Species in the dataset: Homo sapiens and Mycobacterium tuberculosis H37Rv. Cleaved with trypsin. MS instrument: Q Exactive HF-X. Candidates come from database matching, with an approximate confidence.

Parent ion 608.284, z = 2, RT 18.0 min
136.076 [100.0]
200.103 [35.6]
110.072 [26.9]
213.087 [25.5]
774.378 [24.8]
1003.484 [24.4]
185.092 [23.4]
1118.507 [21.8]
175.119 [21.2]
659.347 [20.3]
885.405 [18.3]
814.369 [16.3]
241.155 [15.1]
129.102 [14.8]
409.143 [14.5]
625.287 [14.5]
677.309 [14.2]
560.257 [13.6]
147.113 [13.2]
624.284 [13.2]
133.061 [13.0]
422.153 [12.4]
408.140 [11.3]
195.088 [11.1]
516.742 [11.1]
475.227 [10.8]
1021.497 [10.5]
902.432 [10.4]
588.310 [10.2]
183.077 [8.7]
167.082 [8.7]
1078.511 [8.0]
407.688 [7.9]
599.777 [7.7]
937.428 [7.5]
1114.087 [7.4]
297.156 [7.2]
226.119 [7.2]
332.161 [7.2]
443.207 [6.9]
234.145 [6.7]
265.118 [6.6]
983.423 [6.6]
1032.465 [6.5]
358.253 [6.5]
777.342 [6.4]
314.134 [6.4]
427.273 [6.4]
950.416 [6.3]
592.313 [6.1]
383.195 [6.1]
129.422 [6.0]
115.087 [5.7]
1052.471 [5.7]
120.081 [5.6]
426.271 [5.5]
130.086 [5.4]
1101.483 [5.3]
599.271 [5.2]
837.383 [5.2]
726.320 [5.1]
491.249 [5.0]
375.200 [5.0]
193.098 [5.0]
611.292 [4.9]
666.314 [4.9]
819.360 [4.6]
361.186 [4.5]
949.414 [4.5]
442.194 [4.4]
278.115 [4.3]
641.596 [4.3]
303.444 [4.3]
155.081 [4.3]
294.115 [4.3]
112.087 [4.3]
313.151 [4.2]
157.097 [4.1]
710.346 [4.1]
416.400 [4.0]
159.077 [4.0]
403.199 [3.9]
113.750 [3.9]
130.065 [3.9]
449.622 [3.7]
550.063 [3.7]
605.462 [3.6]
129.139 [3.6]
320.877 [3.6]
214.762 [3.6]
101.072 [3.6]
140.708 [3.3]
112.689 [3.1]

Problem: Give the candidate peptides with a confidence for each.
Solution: PDTQDALNADR
Chance of being right: 99%

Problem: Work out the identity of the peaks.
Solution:
- 175.119: y(1)
- 361.186: y(3)
- 475.227: y(4)
- 588.310: y(5)
- 659.347: y(6)
- 774.378: y(7)
- 902.432: y(8)
- 1003.484: y(9)
- 1118.507: y(10)
- 213.087: b(2)
- 314.134: b(3)
- 442.194: b(4)
- 885.405: y(8)-NH3
- 443.207: y(8)-NH3²⁺
- 1101.483: y(10)-NH3
- 185.092: a(2)
- 101.072: imm Q
- 112.087: imm R-NH3

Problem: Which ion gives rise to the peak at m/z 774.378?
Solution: The peak at m/z 774.378 is y(7): the last 7 residues (DALNADR), charge 1+.